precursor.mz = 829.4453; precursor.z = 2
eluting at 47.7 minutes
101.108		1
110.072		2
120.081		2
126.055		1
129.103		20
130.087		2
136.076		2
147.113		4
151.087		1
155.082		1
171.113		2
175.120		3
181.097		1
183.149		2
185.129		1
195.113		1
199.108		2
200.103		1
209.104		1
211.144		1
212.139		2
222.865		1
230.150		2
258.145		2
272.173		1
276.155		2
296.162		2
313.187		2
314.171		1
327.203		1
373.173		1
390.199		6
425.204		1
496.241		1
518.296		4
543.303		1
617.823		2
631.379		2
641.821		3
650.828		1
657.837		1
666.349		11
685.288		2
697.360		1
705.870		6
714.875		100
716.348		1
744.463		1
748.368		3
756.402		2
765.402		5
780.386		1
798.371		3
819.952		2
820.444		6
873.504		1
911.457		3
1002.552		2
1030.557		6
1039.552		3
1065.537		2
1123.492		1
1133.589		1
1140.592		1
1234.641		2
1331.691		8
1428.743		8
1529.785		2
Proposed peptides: {"KTPPTMEEILKNEK": 0.99}
Mods: none; Monoisotopic mass: 1656.8757 Da; Precursor error: +0.2 ppm; Backbone bonds with an ion: 13 of 13; Taxon: Homo sapiens; Precursor neutral mass: 1656.876 Da; Order not shown by the fragments: none
Interpreted peaks:
y1	147.113
y2	276.155
y3	390.199
y4	518.296
y5	631.379
y6	744.463
y7	873.504
y8	1002.552
y9	1133.589
y10	1234.641
y10++	617.823
y11	1331.691
y11++	666.349
y12	1428.743
y12++	714.875
y13	1529.785
y13++	765.402
b2	230.150
b3	327.203
b10	1140.592
y1-H2O	129.103
y1-NH3	130.087
y2-H2O	258.145
y3-NH3	373.173
y11-NH3++	657.837
y12-H2O++	705.870
b2-H2O	212.139
a1	101.108
precursor-H2O++	820.444
internal TP-CO	171.113
internal TP-H2O	181.097
internal PP	195.113
internal TP	199.108
internal TPP	296.162
internal PPTMEE	685.288

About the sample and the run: Species sampled: Homo sapiens. Sample conditions: material: bladder tissue; method: LC-MS/MS, Q Exactive HF. Enzyme: trypsin. How were the ions fragmented? By HCD.